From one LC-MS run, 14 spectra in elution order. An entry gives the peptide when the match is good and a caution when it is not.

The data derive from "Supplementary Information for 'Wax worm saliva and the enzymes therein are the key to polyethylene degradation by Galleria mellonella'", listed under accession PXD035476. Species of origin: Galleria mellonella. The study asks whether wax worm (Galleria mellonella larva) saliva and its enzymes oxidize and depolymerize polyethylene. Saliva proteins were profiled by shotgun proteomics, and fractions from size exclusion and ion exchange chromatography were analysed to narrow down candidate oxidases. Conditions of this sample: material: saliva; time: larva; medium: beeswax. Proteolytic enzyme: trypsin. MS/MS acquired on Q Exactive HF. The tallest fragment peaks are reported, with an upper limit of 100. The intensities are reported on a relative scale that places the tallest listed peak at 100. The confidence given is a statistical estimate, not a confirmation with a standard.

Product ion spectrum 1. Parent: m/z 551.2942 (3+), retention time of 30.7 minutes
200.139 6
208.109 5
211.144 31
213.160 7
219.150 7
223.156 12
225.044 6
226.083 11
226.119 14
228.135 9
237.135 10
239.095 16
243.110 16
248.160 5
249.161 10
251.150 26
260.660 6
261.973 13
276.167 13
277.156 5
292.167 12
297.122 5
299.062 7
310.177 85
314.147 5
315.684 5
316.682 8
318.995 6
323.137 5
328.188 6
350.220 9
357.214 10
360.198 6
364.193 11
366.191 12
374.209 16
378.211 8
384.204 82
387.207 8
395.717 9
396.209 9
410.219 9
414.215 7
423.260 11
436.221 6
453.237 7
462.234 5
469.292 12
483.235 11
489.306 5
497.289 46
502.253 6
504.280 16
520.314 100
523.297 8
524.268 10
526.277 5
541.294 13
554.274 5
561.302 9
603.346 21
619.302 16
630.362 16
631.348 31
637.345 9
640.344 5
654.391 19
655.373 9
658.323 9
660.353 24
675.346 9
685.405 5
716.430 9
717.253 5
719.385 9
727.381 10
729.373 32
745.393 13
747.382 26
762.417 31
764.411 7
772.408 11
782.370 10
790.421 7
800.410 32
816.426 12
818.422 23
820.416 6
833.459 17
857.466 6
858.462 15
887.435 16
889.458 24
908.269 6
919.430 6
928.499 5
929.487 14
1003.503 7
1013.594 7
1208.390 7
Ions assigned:
211.144  internal-PI
219.150  a2
223.156  internal-HL-CO
226.119  internal-QP
237.135  internal-VH
243.110  internal-NQ
249.161  internal-LY-CO
251.150  internal-HL
260.660  y4^2+
277.156  internal-LY
292.167  y2-H2O
310.177  y2
314.147  internal-ANQ
350.220  internal-VHL
366.191  b3-H2O
374.209  internal-PIY
384.204  b3
414.215  internal-HLY
423.260  y3
469.292  a4
497.289  b4
502.253  b9^2+
520.314  y4
631.348  y5-NH3
660.353  b5
719.385  a6
729.373  b6-H2O
745.393  y6-NH3
747.382  b6
762.417  y6
800.410  b7-H2O
816.426  y7-NH3
818.422  b7
833.459  y7
889.458  b8
1003.503  b9
Peptide candidates:
- FVHLYSAANQPIYK selected as M+1 (confidence 99%)
Theoretical neutral mass: 1649.8566 Da
Bond coverage: 10 of 13
Observed mass: 1650.861 Da (M+1 peak)

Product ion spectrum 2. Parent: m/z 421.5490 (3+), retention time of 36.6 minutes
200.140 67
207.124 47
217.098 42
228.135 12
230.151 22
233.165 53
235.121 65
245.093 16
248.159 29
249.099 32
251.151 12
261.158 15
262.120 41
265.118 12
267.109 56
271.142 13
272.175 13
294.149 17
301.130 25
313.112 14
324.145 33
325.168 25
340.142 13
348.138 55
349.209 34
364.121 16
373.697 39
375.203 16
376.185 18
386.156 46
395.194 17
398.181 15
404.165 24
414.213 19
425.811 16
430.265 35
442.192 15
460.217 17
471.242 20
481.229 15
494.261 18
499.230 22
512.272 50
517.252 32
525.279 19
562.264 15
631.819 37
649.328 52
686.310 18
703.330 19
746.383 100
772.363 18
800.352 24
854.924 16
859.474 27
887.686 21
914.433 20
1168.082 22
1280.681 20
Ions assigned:
230.151  y2-H2O
248.159  y2
249.099  b2-H2O
267.109  b2
325.168  y5^2+
349.209  y3
373.697  y6^2+
376.185  b6^2+
386.156  b3-H2O
398.181  internal-PHY
404.165  b3
494.261  y4-H2O
499.230  b8-H2O^2+
512.272  y4
517.252  b4
631.819  precursor^2+
649.328  y5
746.383  y6
859.474  y7
914.433  b7
Peptide candidates:
- HEHLPHYTTK (confidence 99%)
Theoretical neutral mass: 1261.6204 Da
Bond coverage: 7 of 9
Observed mass: 1261.625 Da

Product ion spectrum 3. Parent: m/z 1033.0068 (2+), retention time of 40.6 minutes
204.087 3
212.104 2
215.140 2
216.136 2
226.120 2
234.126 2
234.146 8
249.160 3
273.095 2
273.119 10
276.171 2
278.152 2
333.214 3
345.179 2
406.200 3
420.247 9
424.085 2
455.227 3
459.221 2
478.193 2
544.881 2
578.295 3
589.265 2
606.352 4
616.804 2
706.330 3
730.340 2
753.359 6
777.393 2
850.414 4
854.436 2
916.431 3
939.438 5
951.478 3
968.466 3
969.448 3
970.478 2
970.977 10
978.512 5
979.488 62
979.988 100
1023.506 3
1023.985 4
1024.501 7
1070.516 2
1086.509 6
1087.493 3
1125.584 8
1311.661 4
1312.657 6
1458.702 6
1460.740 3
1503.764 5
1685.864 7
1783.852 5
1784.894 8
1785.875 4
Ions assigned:
216.136  b2
234.146  y2
333.214  y3
345.179  b3
420.247  y4
459.221  b4
478.193  internal-SENF
589.265  b5-NH3
606.352  y6
753.359  b6
850.414  y8
916.431  y15-NH3^2+
939.438  b7
968.466  y16^2+
978.512  y9
1023.506  precursor-H2O^2+
1086.509  b8
1125.584  y10
1311.661  y11
1312.657  y11 iso1
Peptide candidates:
- KSENFFWFKEDSVSVSK selected as M+1 (confidence 99%)
Theoretical neutral mass: 2063.0000 Da
Bond coverage: 12 of 16
Observed mass: 2063.999 Da (M+1 peak)

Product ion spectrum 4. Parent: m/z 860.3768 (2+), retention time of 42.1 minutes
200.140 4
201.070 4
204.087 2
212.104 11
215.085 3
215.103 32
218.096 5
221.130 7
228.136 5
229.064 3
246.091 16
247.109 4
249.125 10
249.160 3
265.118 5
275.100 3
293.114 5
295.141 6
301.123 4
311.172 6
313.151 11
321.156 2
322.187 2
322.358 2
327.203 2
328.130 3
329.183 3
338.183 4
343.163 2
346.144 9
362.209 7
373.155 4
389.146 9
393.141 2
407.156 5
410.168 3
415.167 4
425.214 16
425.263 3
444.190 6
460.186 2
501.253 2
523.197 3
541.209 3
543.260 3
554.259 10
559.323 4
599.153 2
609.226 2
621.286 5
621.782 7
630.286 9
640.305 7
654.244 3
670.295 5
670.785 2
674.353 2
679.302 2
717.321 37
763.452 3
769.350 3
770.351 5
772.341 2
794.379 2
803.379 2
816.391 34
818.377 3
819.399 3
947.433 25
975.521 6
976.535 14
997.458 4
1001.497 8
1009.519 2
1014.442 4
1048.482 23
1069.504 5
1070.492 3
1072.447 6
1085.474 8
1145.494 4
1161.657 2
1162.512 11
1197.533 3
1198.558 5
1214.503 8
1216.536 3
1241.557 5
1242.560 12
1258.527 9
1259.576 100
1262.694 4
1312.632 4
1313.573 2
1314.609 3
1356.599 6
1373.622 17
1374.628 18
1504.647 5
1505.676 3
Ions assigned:
212.104  internal-NP
215.103  b2
218.096  internal-MN-CO
246.091  internal-MN
265.118  internal-YE-CO
293.114  internal-YE
295.141  internal-PNT-H2O
313.151  internal-PNT
321.156  y2-NH3
328.130  b3-H2O
338.183  y2
346.144  b3
425.214  y3
444.190  internal-PNTM
460.186  b4
543.260  internal-PNTMV
554.259  y4
621.286  y10-H2O^2+
621.782  y10-NH3^2+
630.286  y10^2+
717.321  y5
816.391  y6
947.433  y7
1048.482  y8
1145.494  y9-NH3
1162.512  y9
1241.557  y10-H2O
1242.560  y10-NH3
1259.576  y10
1356.599  y11-NH3
1373.622  y11
1374.628  y11 iso1
1504.647  y12
Peptide candidates:
- DVMNPNTMVYESYR selected as M+1 (confidence 90%)
Theoretical neutral mass: 1717.7440 Da
Bond coverage: 11 of 13
Observed mass: 1718.739 Da (M+1 peak)

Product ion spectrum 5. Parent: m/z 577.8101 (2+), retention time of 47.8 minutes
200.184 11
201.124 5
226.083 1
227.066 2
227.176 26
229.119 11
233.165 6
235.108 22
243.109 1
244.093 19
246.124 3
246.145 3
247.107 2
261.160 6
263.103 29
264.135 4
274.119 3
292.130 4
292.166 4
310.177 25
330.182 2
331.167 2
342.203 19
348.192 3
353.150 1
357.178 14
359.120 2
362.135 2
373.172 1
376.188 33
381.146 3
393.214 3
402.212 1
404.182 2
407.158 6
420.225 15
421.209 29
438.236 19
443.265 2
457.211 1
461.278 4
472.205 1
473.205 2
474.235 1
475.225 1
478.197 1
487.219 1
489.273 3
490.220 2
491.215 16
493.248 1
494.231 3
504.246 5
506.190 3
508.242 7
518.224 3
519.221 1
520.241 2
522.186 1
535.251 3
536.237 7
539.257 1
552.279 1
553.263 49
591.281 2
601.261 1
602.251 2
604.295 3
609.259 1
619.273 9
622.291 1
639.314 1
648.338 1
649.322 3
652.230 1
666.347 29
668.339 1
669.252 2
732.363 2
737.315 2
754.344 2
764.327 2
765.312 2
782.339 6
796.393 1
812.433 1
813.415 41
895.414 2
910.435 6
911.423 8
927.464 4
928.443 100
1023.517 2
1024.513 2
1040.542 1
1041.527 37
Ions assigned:
201.124  internal-LD-CO
227.176  b2
229.119  internal-LD
233.165  internal-FI-CO
235.108  internal-DF-CO
244.093  internal-N(deam)Q
261.160  internal-FI
263.103  internal-DF
264.135  internal-QY-CO
292.130  internal-QY
292.166  y2-H2O
310.177  y2
342.203  b3
357.178  internal-IN(deam)Q
376.188  internal-LDF
407.158  internal-N(deam)QY
420.225  y3-H2O
421.209  y3-NH3
438.236  y3
461.278  a4
489.273  b4
491.215  internal-DFIN(deam)
504.246  internal-FIN(deam)Q
520.241  internal-IN(deam)QY
535.251  y4-H2O
536.237  y4-NH3
553.263  y4
649.322  y5-NH3
666.347  y5
796.393  y6-NH3
813.415  y6
910.435  y7-H2O
911.423  y7-NH3
928.443  y7
1023.517  y8-H2O
1041.527  y8
Peptide candidates:
- ILDFIN(deam)QYK (confidence 99%)
Theoretical neutral mass: 1153.6019 Da
Bond coverage: 7 of 8
Observed mass: 1153.606 Da

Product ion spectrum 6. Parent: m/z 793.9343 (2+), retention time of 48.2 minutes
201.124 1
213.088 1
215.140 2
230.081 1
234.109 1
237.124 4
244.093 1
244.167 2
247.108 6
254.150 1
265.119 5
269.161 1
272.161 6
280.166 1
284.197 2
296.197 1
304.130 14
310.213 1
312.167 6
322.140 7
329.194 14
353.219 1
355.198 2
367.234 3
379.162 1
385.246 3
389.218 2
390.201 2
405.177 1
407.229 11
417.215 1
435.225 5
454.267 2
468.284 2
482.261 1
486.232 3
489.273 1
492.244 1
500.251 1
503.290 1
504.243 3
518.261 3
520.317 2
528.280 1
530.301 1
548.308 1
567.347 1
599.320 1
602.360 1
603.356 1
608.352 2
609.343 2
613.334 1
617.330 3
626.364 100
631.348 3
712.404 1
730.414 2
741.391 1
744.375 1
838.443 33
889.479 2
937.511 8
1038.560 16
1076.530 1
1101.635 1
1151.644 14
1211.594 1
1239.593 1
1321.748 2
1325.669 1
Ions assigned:
201.124  internal-TV
213.088  internal-PD
215.140  internal-LT
237.124  a2
247.108  b2-H2O
254.150  internal-TGI-H2O
265.119  b2
272.161  internal-TGI
284.197  internal-GIL
304.130  b3-H2O
312.167  y3-NH3
322.140  b3
329.194  y3
355.198  internal-SIPG
385.246  internal-TGIL
407.229  a4
417.215  b4-H2O
435.225  b4
520.317  a5
530.301  b5-H2O
548.308  b5
608.352  y6-H2O
626.364  y6
631.348  b6-H2O
730.414  b7-H2O
741.391  y7
838.443  y8
937.511  y9
1038.560  y10
1151.644  y11
1321.748  y13
Peptide candidates:
- YTGILTVPDPSIPGR selected as M+1 (confidence 99%)
Theoretical neutral mass: 1584.8512 Da
Bond coverage: 9 of 14
Observed mass: 1585.854 Da (M+1 peak)

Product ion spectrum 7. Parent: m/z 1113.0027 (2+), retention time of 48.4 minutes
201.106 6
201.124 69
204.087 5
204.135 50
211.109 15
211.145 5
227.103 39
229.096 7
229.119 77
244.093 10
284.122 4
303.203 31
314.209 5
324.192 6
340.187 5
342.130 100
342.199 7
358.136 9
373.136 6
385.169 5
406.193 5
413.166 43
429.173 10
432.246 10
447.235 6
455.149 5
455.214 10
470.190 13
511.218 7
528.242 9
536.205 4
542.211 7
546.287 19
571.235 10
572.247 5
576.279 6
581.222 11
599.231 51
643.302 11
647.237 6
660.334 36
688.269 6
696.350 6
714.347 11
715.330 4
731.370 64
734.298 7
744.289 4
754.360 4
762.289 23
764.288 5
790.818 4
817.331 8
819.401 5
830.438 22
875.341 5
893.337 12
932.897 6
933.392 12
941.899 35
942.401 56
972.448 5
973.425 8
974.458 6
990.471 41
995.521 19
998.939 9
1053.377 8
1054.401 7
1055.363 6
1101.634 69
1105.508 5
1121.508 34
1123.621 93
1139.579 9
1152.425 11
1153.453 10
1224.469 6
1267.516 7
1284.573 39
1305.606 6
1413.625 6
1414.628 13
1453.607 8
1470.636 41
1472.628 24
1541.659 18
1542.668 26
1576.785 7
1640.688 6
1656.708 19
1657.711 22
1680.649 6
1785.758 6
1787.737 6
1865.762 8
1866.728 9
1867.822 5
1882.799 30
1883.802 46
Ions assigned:
201.124  a2
204.135  y2
211.109  b2-H2O
211.145  internal-LP
227.103  internal-PE
229.119  b2
244.093  internal-NE
303.203  y3
314.209  a3
324.192  b3-H2O
340.187  internal-LPE
342.130  internal-PED
342.199  b3
358.136  internal-NNE
373.136  internal-EDAG
413.166  internal-PEDA
429.173  internal-ANNE
432.246  y4
455.214  internal-LPED
470.190  internal-PEDAG
546.287  y5
599.231  internal-PEDAGE
643.302  y6-NH3
660.334  y6
714.347  y7-NH3
731.370  y7
754.360  b7
830.438  y8
932.897  y17-H2O^2+
933.392  y17-NH3^2+
941.899  y17^2+
942.401  y17^2+ iso1
972.448  y9-H2O
990.471  y9
1121.508  y10
1284.573  y11
1413.625  y12
1414.628  y12 iso1
1453.607  y13-NH3
1470.636  y13
1541.659  y14
1542.668  y14 iso1
1656.708  y15
1657.711  y15 iso1
1785.758  y16
1865.762  y17-NH3
1882.799  y17
1883.802  y17 iso1
Peptide candidates:
- EVLPEDAGEYMC(cam)VANNEVGK selected as M+1 (confidence 99%)
Theoretical neutral mass: 2222.9824 Da
Bond coverage: 17 of 19
Observed mass: 2223.991 Da (M+1 peak)

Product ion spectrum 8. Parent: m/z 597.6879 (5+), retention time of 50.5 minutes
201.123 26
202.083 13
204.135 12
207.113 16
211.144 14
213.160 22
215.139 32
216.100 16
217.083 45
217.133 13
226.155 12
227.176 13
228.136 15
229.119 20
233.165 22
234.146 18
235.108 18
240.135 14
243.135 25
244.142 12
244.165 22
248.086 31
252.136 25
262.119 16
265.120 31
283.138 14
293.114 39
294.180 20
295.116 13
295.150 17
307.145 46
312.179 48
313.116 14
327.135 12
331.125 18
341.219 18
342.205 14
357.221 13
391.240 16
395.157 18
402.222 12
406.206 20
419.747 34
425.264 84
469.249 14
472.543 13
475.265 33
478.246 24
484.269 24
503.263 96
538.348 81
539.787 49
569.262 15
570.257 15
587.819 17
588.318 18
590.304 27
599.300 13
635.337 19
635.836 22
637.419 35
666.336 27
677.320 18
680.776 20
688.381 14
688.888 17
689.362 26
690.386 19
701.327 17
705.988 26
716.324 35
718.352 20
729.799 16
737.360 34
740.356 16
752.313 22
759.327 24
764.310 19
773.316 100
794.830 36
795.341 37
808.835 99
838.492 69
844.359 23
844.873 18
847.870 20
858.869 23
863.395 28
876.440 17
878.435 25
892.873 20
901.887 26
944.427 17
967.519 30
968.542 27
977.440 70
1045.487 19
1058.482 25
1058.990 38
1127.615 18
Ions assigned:
201.123  a2
229.119  b2
252.136  y4^2+
307.145  y2
342.205  b3
406.206  y3
469.249  y8^2+
503.263  y4
666.336  y5
737.360  y6
1058.482  b17-H2O^2+
1058.990  b17-H2O^2+ iso1
Peptide candidates:
- LDIIHYN(deam)DFHDRFEETSIAYPVC(cam)K selected as M+1 (confidence 60%)
- LDIIHYNDFHDRFEETSIAYPVC(cam)K selected as M+2 (confidence 15%)
Observed mass: 2983.403 Da (M+1 peak)

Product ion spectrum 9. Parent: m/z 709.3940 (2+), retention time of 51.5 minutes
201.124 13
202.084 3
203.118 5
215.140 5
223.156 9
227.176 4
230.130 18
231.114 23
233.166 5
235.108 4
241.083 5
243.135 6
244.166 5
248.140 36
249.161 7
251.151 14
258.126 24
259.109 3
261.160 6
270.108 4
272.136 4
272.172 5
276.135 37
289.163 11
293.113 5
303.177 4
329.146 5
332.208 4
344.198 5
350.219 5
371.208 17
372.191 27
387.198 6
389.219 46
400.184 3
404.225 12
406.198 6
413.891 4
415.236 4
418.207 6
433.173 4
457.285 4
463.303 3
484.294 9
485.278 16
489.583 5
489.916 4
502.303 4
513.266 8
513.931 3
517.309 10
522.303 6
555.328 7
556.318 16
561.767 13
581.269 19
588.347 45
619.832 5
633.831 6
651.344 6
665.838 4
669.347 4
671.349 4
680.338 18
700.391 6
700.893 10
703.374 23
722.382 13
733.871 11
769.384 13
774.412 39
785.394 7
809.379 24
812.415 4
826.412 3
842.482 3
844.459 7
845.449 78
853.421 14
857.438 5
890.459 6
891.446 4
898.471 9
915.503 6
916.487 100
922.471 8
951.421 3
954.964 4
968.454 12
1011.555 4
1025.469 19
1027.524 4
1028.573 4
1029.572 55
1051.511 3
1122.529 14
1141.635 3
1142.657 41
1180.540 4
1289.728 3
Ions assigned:
215.140  internal-IT
227.176  internal-LL
233.166  internal-FL-CO
248.140  a2
258.126  b2-H2O
259.109  b2-NH3
261.160  internal-FL
276.135  b2
303.177  y2
329.146  internal-AAAN(deam)
371.208  b3-H2O
372.191  b3-NH3
387.198  y3-NH3
389.219  b3
404.225  y3
484.294  b4-H2O
485.278  b4-NH3
502.303  b4
517.309  y4
555.328  b5-H2O
556.318  b5-NH3
588.347  y5
700.391  precursor-H2O^2+
700.893  precursor-H2O^2+ iso1
703.374  y6
774.412  y7
845.449  y8
898.471  y9-H2O
916.487  y9
1011.555  y10-H2O
1029.572  y10
1142.657  y11
1289.728  y12
Peptide candidates:
- QFLLAAAN(deam)AITQR (confidence 99%)
Theoretical neutral mass: 1416.7725 Da
Bond coverage: 11 of 12
Observed mass: 1416.773 Da

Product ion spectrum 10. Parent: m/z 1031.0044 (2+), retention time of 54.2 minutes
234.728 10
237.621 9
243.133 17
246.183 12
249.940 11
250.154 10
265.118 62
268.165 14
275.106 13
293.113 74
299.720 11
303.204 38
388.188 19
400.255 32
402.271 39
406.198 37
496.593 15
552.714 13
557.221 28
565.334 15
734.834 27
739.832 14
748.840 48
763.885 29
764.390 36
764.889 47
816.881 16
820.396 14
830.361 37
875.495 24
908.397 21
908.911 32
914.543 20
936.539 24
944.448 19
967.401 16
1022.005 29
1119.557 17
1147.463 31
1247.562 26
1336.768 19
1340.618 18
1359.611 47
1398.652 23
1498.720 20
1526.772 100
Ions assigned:
243.133  internal-LE
246.183  y2
265.118  a2
275.106  b2-H2O
293.113  b2
303.204  y3
388.188  b3-H2O
402.271  y4
406.198  b3
565.334  y5
739.832  b12-H2O^2+
748.840  b12^2+
763.885  y13^2+
764.390  y13^2+ iso1
764.889  y13^2+ iso2
830.361  b13^2+
914.543  y8
1022.005  precursor-H2O^2+
1147.463  b9
1359.611  b11
1526.772  y13
Peptide candidates:
- EYLEPYSQDVLHYVGVK plus a sodium ion in place of a proton (+21.982 Da), site not determined (confidence 90%)
Observed mass: 2059.994 Da

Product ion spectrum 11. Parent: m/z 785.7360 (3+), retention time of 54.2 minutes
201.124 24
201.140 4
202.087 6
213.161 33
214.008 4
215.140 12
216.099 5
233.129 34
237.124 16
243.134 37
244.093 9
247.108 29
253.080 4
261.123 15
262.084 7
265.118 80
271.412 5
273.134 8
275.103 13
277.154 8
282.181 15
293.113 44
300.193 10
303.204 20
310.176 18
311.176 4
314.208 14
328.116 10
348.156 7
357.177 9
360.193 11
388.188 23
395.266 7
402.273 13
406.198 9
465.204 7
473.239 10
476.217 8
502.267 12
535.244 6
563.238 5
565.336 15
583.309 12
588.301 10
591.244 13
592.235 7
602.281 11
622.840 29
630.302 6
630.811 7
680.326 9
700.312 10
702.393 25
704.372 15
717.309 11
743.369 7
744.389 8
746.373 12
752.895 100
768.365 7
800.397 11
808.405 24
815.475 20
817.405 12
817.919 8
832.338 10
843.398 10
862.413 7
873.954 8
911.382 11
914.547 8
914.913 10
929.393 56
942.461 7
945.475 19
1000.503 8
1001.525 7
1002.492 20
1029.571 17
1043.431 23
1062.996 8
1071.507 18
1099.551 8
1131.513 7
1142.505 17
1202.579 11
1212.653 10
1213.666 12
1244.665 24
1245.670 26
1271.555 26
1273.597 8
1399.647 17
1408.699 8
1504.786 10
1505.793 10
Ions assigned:
213.161  b2
237.124  y3^2+
282.181  b3-H2O
300.193  b3
310.176  y2
314.208  internal-LSL
328.116  internal-PDD
357.177  internal-LEN
395.266  b4-H2O
465.204  y7^2+
473.239  y3
563.238  y9-NH3^2+
602.281  y4
700.312  y11^2+
704.372  b12-H2O^2+
717.309  y5
832.338  y6
911.382  y7-H2O
914.913  y14^2+
929.393  y7
1043.431  y8
1062.996  y17-NH3^2+
1071.507  y17^2+
1142.505  y9
1212.653  b10
1213.666  b10 iso1
1271.555  y10
1399.647  y11
1505.793  b13-NH3
Peptide candidates:
- VLSLLENWKQ(deam)VNPDDEYYK selected as M+1 (confidence 85%)
Theoretical neutral mass: 2353.1478 Da
Bond coverage: 13 of 18
Observed mass: 2354.186 Da (M+1 peak)

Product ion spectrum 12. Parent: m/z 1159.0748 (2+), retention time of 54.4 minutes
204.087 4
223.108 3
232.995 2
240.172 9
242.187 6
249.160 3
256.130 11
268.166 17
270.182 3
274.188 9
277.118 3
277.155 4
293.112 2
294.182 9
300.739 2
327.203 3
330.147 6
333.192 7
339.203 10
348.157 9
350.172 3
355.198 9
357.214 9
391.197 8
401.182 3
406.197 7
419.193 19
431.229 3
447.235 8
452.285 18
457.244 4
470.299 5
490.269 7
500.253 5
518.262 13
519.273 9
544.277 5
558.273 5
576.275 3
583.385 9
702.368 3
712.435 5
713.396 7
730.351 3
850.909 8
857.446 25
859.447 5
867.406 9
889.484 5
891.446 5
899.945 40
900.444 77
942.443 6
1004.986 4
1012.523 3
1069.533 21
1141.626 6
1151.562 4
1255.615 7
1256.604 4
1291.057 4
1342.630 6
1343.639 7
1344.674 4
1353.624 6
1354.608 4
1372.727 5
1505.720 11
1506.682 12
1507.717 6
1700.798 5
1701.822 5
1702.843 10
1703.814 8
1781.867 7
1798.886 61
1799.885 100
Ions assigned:
223.108  a2
256.130  internal-SPA
268.166  internal-PAV
274.188  y2
294.182  internal-VPP
330.147  b3-H2O
348.157  b3
350.172  internal-VYS
355.198  internal-SPAV
391.197  a4
401.182  b4-H2O
419.193  b4
457.244  internal-PPVY
490.269  a5
500.253  b5-H2O
518.262  b5
544.277  internal-PPVYS
713.396  y6
857.446  y8
899.945  y16^2+
900.444  y16^2+ iso1
1069.533  y10
1255.615  y11
1342.630  y12
1343.639  y12 iso1
1344.674  b12
1505.720  y13
1700.798  b16
1701.822  y15
1781.867  y16-NH3
1798.886  y16
1799.885  y16 iso1
Peptide candidates:
- YSPAVPPVYSWPDGSPQVDRV selected as M+1 (confidence 99%)
Theoretical neutral mass: 2315.1222 Da
Bond coverage: 13 of 20
Observed mass: 2316.135 Da (M+1 peak)

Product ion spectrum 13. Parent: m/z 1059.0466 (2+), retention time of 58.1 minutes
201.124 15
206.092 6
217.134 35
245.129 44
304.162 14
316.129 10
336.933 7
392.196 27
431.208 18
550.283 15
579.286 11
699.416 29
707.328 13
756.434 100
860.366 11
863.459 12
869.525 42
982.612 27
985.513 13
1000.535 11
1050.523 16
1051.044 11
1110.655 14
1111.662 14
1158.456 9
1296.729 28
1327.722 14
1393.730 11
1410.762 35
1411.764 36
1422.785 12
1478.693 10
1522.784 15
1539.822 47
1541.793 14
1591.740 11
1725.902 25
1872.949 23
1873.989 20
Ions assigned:
217.134  a2
245.129  b2
304.162  y2
316.129  internal-WE
392.196  b3
431.208  internal-PFW
699.416  y5
707.328  b5
756.434  y6
860.366  b7-H2O
863.459  y14^2+
869.525  y7
982.612  y8
985.513  y16^2+
1050.523  precursor-NH3^2+
1110.655  y9
1111.662  y9 iso1
1296.729  y11
1393.730  y12-NH3
1410.762  y12
1411.764  y12 iso1
1522.784  y13-NH3
1539.822  y13
1725.902  y14
1872.949  y15
Peptide candidates:
- FPFWENGEQLIGPLK(cam)ER (confidence 70%)
Observed mass: 2116.079 Da

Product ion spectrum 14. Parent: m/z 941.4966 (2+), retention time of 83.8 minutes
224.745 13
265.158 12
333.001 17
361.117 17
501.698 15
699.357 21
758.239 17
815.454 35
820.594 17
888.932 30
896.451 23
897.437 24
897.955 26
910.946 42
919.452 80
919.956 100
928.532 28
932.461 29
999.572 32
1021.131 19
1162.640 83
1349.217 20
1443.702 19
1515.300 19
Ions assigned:
815.454  y7
928.532  y8
999.572  y9
1162.640  y10
Peptide candidates:
- INGGMFVYALTAAIFHR selected as M+1 (confidence 55%)
- IN(deam)GGMFVYALTAAIFHR (confidence 30%)
Observed mass: 1880.979 Da (M+1 peak)